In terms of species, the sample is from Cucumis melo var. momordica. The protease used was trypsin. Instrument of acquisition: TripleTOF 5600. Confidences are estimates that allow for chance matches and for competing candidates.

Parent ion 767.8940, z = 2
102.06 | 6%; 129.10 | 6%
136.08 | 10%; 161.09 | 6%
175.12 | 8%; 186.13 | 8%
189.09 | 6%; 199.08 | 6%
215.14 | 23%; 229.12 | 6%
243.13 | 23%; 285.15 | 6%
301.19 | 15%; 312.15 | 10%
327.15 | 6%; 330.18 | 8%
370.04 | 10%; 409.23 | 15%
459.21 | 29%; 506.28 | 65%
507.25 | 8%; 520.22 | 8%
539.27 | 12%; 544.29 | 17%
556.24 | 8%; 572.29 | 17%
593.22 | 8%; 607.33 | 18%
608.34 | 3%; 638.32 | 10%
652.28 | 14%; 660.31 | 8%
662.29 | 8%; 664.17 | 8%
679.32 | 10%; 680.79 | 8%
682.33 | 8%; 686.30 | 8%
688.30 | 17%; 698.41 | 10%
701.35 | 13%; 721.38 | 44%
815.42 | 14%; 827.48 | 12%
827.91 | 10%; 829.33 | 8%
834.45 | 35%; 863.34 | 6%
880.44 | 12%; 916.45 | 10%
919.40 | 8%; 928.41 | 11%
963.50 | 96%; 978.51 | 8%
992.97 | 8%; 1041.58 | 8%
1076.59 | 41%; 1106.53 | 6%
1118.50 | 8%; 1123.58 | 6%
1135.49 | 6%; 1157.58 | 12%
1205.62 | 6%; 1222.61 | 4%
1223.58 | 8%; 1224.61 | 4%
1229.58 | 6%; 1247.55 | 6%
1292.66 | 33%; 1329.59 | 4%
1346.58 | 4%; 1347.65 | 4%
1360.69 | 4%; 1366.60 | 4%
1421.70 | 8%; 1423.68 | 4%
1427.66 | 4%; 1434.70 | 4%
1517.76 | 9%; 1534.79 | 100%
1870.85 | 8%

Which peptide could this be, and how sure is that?
LESEIEINTPPHR - firm

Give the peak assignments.
1534.79 is precursor, 963.50 is y8, 506.28 is y4, 721.38 is y6, 1076.59 is y9, 834.45 is y7, 1292.66 is y11, 459.21 is b4, 243.13 is b2, 215.14 is a2, 607.33 is y5, 572.29 is b5, 409.23 is y3, 312.15 is b3-H2O, 638.32 is y11-NH3++, 1421.70 is y12, 1205.62 is y10, 102.06 is imm E, 1360.69 is b12